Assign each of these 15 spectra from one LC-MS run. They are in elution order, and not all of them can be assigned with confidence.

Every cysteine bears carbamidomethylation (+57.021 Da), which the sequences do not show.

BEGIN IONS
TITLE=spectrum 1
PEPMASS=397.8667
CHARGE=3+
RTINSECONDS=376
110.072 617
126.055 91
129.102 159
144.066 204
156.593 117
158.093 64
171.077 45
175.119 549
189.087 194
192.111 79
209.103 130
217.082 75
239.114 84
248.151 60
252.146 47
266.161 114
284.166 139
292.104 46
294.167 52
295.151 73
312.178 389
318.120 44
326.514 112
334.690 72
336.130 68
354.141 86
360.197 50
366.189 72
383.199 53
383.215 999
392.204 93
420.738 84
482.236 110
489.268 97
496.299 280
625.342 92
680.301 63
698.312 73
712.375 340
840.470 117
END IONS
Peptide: KGMFTDDLHK (prob. 60%)
Annotation: 110.072 [imm H], 129.102 [y1-H2O], 266.161 [y2-H2O], 284.166 [y2], 680.301 [b6]
Probably co-isolated: DTHKSEIAHR, charge 3, m/z 398.54; its peaks: 175.119 [y1], 217.082 [b2], 312.178 [y2], 354.141 [b3], 383.215 [y3], 482.236 [b4], 496.299 [y4], 625.342 [y5], 698.312 [b6], 712.375 [y6], 840.470 [y7]

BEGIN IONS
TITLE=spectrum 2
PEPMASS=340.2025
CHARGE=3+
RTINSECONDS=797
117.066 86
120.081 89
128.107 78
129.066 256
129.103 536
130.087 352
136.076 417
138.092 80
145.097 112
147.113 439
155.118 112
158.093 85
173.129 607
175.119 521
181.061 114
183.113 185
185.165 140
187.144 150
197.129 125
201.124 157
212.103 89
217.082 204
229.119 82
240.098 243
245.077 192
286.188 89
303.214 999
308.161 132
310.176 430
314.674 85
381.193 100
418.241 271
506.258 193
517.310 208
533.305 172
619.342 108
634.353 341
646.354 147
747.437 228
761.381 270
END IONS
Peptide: ATVLTTERK (prob. 99%)
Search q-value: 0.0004 | Species: Mus musculus
Annotation: 129.103 [y1-H2O], 130.087 [y1-NH3], 145.097 [a2], 147.113 [y1], 286.188 [y2-NH3], 303.214 [y2], 533.305 [y4], 634.353 [y5], 747.437 [y6]
Probably co-isolated: GSIDEVDKR, charge 3, m/z 340.18; its peaks: 175.119 [y1], 418.241 [y3], 517.310 [y4], 646.354 [y5], 761.381 [y6]

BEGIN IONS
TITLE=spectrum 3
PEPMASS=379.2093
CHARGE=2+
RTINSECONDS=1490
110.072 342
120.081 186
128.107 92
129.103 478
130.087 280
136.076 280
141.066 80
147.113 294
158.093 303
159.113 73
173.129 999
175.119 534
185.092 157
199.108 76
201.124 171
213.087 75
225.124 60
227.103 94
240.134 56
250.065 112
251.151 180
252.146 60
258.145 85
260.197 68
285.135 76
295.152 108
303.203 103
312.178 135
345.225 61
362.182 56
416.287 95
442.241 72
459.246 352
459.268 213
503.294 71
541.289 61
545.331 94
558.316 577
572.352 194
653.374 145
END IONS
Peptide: DPELGVK (prob. 90%)
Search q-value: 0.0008 | Species: Mus musculus
Annotation: 129.103 [y1-H2O], 130.087 [y1-NH3], 147.113 [y1], 185.092 [a2], 213.087 [b2], 303.203 [y3], 416.287 [y4], 545.331 [y5]

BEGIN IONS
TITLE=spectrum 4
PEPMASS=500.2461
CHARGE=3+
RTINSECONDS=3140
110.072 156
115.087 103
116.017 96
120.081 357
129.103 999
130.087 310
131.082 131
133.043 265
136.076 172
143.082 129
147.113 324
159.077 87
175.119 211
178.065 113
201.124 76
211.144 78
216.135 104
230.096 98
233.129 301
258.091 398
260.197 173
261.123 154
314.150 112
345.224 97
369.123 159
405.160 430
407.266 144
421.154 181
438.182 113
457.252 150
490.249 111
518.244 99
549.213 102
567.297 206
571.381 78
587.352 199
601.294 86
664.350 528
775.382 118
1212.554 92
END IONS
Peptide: ASKPYCQPCFLK (prob. 99%)
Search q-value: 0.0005 | Species: Mus musculus
Annotation: 120.081 [imm F], 129.103 [y1-H2O], 130.087 [y1-NH3], 131.082 [a2], 133.043 [imm C(cam)], 136.076 [imm Y], 147.113 [y1], 159.077 [b2], 260.197 [y2], 405.160 [int. PCF], 407.266 [y3], 421.154 [int. PYC], 518.244 [int. PCFL], 549.213 [int. PYCQ], 567.297 [y4], 664.350 [y5], 775.382 [y6-NH3], 1212.554 [y9]

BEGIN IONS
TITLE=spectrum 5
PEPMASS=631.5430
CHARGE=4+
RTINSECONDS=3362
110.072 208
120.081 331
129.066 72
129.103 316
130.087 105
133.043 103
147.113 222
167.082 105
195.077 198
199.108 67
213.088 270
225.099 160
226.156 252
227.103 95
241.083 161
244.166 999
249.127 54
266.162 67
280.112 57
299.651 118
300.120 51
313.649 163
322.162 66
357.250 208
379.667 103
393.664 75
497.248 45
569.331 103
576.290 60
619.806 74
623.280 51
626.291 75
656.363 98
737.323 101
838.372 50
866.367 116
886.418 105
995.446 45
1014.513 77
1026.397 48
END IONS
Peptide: EQVHEDQFWLSFEGRPM[+15.9949]EDK (prob. 60%)
Annotation: 110.072 [imm H], 120.081 [imm F], 129.103 [y1-H2O], 130.087 [y1-NH3], 147.113 [y1], 241.083 [b2-NH3], 623.280 [b5], 838.372 [b13(2+)], 866.367 [b7]

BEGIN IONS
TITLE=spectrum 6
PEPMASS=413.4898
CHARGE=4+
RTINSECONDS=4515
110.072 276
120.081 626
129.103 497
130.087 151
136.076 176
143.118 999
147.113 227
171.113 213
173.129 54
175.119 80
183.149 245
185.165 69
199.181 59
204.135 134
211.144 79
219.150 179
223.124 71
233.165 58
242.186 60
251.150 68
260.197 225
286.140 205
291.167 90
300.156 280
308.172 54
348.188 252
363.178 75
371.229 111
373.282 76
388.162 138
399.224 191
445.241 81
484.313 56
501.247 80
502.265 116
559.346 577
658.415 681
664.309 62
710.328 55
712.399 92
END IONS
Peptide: NGIHLYLKPLGPGSGK (prob. 99%)
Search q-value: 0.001 | Species: Mus musculus
Annotation: 110.072 [imm H], 129.103 [y1-H2O], 130.087 [y1-NH3], 136.076 [imm Y], 147.113 [y1], 204.135 [y2], 223.124 [y5(2+)], 291.167 [y3], 308.172 [int. GIH], 348.188 [y4], 445.241 [y5], 502.265 [y6], 712.399 [y8]

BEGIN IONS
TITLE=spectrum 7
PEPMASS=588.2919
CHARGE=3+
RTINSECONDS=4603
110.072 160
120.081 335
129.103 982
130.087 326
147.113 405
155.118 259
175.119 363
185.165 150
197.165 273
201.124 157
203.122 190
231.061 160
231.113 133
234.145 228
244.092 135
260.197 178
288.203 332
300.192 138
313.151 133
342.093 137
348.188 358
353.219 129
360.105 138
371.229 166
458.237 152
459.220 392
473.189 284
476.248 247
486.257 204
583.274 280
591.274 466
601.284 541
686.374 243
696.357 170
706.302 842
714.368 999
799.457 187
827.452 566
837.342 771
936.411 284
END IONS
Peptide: KLEDDILVMDDQNSK (prob. 99%)
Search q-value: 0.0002 | Species: Mus musculus
Annotation: 129.103 [y1-H2O], 130.087 [y1-NH3], 147.113 [y1], 231.061 [int. DD], 234.145 [y2], 244.092 [int. DQ], 342.093 [int. EDD-H2O], 348.188 [y3], 353.219 [b3-H2O], 360.105 [int. EDD], 371.229 [b3], 458.237 [y4-H2O], 459.220 [y4-NH3], 473.189 [int. LEDD], 476.248 [y4], 486.257 [b4], 583.274 [b5-H2O], 591.274 [y5], 601.284 [b5], 686.374 [a6], 696.357 [b6-H2O], 706.302 [y6], 714.368 [b6], 799.457 [a7], 827.452 [b7], 837.342 [y7], 936.411 [y8]

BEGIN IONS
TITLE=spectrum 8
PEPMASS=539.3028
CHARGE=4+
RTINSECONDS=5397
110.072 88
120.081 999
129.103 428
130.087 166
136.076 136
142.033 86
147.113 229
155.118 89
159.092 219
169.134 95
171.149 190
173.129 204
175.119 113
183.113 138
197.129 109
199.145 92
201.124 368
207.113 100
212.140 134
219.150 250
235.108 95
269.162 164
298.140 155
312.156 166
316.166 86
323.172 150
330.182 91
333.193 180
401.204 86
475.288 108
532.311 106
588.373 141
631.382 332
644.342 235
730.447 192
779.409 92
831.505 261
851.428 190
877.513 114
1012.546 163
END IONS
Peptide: VVDSLQLTGTKPVATPVDWK (prob. 90%)
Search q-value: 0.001 | Species: Mus musculus
Annotation: 129.103 [y1-H2O], 130.087 [y1-NH3], 147.113 [y1], 159.092 [imm W], 171.149 [a2], 199.145 [b2], 312.156 [int. PVD], 316.166 [y2-NH3], 333.193 [y2], 401.204 [b4], 644.342 [y5], 1012.546 [y9]

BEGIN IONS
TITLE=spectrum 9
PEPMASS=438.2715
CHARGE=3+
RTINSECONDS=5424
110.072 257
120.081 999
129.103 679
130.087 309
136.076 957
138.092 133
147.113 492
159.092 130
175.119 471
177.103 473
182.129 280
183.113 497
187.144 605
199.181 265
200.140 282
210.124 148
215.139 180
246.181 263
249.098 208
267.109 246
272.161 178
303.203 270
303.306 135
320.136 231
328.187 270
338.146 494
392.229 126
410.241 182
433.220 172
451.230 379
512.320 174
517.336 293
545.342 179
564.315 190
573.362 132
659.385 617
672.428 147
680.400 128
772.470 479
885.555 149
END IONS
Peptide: QVVTLLNELKR (prob. 99%)
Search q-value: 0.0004
Annotation: 175.119 [y1], 200.140 [a2], 210.124 [b2-H2O], 410.241 [b4-H2O], 545.342 [y4], 659.385 [y5], 772.470 [y6], 885.555 [y7]
Probably co-isolated: EHALLAYTLGVK, charge 3, m/z 438.92; its peaks: 147.113 [y1], 246.181 [y2], 267.109 [b2], 303.203 [y3], 338.146 [b3], 451.230 [b4], 517.336 [y5], 564.315 [b5], 680.400 [y6]

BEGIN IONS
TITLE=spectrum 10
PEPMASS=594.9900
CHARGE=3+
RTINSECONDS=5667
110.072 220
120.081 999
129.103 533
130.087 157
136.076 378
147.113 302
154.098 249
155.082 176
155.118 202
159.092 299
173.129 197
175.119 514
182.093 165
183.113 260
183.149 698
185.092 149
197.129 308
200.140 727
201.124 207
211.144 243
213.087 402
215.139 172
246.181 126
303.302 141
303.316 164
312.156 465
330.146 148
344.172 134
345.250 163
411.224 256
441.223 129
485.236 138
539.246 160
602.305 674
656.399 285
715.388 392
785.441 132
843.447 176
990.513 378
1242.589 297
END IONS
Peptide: QLDQAETVLEPDVVVK (prob. 90%)
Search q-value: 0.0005 | Species: Mus musculus
Annotation: 129.103 [y1-H2O], 130.087 [y1-NH3], 147.113 [y1], 173.129 [y3(2+)], 246.181 [y2], 345.250 [y3], 485.236 [b4], 539.246 [b5-NH3], 656.399 [y6], 785.441 [y7]

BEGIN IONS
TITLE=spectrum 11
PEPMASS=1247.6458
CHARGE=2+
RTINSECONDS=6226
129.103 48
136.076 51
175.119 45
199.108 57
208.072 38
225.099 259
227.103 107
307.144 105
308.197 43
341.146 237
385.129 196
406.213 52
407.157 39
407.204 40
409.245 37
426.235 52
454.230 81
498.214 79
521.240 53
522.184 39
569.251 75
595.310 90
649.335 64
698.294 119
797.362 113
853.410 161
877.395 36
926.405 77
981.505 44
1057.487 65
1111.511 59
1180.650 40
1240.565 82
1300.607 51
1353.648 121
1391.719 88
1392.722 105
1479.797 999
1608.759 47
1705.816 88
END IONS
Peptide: IYGADDIELLPEAQNKAEIYTK (prob. 60%)
Annotation: 129.103 [y1-H2O], 136.076 [imm Y], 877.395 [b8], 1391.719 [y12], 1392.722 [y12 iso1]

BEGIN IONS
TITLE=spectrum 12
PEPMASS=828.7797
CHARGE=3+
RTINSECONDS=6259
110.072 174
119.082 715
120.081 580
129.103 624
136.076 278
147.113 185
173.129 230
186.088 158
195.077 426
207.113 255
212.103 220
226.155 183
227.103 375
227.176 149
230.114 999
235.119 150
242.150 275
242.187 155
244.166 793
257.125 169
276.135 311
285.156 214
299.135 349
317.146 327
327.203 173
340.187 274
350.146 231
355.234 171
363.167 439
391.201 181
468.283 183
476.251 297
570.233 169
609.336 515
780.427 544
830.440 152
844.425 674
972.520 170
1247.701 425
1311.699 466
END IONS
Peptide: TQSFQLIVQGAPELKPNEIM[+15.9949]PK (prob. 90%)
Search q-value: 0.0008 | Species: Mus musculus
Annotation: 120.081 [imm F], 129.103 [y1-H2O], 147.113 [y1], 212.103 [b2-H2O], 226.155 [y2-H2O], 230.114 [b2], 244.166 [y2], 257.125 [int. QGA], 285.156 [int. VQG], 299.135 [b3-H2O], 317.146 [b3], 327.203 [y3-CH4SO], 340.187 [int. PEL], 355.234 [int. QLI], 363.167 [int. QSF], 391.201 [y3], 468.283 [int. PELK], 476.251 [int. SFQL], 780.427 [y7-CH4SO], 844.425 [y7], 972.520 [y8], 1247.701 [y11-CH4SO], 1311.699 [y11]

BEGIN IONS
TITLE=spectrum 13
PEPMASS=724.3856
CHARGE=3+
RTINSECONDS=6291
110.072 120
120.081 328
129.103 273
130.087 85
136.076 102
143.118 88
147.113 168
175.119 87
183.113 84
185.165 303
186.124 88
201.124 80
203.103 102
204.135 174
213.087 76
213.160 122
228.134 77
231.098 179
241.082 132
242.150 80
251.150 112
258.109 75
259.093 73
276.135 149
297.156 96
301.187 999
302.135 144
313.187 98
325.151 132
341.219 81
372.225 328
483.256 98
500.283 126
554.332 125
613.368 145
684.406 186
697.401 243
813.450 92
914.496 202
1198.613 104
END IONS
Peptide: LVQGGVFQEEAVTEALQAPGK (prob. 99%)
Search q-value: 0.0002 | Species: Mus musculus
Annotation: 120.081 [imm F], 129.103 [y1-H2O], 130.087 [y1-NH3], 147.113 [y1], 183.113 [int. VT-H2O], 185.165 [a2], 186.124 [y2-H2O], 201.124 [int. VT], 203.103 [int. TE-CO], 204.135 [y2], 213.087 [int. TE-H2O], 213.160 [b2], 228.134 [int. VQ], 231.098 [int. TE], 241.082 [int. EE-H2O], 242.150 [int. LQ], 258.109 [int. QE], 259.093 [int. EE], 276.135 [int. FQ], 297.156 [int. QAP], 301.187 [y3], 302.135 [int. TEA], 313.187 [int. ALQ], 341.219 [b3], 372.225 [y4], 483.256 [y5-NH3], 500.283 [y5], 554.332 [b6], 613.368 [y6], 684.406 [y7], 813.450 [y8], 914.496 [y9]

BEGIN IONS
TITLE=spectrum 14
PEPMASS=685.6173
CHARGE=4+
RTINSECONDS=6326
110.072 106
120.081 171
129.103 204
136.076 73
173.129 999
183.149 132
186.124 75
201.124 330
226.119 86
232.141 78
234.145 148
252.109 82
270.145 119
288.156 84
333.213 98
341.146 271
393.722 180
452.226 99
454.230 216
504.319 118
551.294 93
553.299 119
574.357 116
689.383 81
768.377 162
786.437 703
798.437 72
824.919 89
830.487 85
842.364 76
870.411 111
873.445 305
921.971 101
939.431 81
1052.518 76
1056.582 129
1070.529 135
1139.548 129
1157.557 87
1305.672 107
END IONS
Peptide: NVDKVLEVPPIVYLRQEQEEEGR (prob. 90%)
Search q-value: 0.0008 | Species: Mus musculus
Annotation: 136.076 [imm Y], 186.124 [a2], 232.141 [y2], 270.145 [b5-NH3(2+)], 768.377 [y12(2+)], 798.437 [b7], 824.919 [y13(2+)], 873.445 [y14(2+)], 921.971 [y15(2+)]

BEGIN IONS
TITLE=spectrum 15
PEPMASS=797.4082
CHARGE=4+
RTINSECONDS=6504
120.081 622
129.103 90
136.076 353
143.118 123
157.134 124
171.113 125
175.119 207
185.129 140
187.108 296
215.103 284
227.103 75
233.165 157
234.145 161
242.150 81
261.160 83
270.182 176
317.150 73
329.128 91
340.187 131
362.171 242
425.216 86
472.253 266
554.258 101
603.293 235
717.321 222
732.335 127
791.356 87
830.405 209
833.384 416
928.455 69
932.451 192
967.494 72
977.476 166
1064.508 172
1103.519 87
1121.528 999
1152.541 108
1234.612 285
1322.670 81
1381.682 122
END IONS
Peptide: LAASEAATAISHQAIQILGGMGYVTEMPAER (prob. 90%)
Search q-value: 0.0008 | Species: Mus musculus
Annotation: 136.076 [imm Y], 157.134 [a2], 175.119 [y1], 185.129 [b2], 472.253 [y4], 603.293 [y5], 732.335 [y6], 833.384 [y7], 932.451 [y8], 1152.541 [y10], 1234.612 [b13-NH3], 1322.670 [b14]

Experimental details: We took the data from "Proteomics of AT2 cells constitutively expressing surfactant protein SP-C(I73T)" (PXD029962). Sample from Mus musculus. Conditions of this sample: strain: C57BL/6J; material: isolated lung alveolar type 2 cells; genotype: Sftpc I73T knock-in with Emc3 deletion in AT2 cells (I73T/CreERT;Emc3 flox/flox). The peptides result from digestion with trypsin. MS2 spectra: HCD, acquired on Q Exactive HF.